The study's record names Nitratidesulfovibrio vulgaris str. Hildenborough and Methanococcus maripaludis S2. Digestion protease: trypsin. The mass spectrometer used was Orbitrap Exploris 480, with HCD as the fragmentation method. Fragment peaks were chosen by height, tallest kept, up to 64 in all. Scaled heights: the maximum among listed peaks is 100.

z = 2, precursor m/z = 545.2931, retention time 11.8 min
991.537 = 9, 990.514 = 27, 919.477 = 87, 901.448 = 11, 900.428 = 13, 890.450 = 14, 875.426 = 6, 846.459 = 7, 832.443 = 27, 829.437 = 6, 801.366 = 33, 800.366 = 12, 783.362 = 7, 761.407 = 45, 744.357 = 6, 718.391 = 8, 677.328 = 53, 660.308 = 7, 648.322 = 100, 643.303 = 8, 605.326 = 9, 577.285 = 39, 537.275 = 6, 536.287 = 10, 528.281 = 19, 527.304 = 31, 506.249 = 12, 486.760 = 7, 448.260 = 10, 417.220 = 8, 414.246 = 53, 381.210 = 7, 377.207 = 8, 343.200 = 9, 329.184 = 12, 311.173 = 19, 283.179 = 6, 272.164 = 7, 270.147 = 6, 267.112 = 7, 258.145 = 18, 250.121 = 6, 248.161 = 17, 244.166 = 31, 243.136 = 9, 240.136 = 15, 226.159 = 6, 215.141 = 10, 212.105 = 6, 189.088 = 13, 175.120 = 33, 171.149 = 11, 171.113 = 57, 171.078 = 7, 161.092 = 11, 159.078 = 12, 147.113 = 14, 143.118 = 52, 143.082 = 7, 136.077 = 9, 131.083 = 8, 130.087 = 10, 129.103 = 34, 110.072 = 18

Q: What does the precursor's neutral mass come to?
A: Take the m/z, subtract 1.00728, multiply what remains by 2, and you get 1088.572 Da.

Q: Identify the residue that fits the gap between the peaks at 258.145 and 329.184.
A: With a residue mass of 71.037, alanine (A) matches the gap of 71.039.

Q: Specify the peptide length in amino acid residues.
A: 11 amino acid residues.

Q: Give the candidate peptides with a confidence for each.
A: VASAIAAEETK
Assignment confidence: 90%

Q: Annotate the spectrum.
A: y6 (648.322) | y9 (919.477) | b2 (171.113) | a2 (143.118) | y7 (761.407) | y5 (577.285) | y1-H2O (129.103) | y10 (990.514) | y8 (832.443) | b4-H2O (311.173) | b3 (258.145) | y2 (248.161) | b3-H2O (240.136) | y1 (147.113) | y4 (506.249) | int AS (159.078) | b4 (329.184) | parent-H2O 2+ (536.287) | y1-NH3 (130.087) | int ASAI (343.200) | y3 (377.207) | int AS-CO (131.083) | y7 2+ (381.210) | y10-H2O 2+ (486.760) | int AA (143.082)

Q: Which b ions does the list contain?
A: b2, b3 and b4.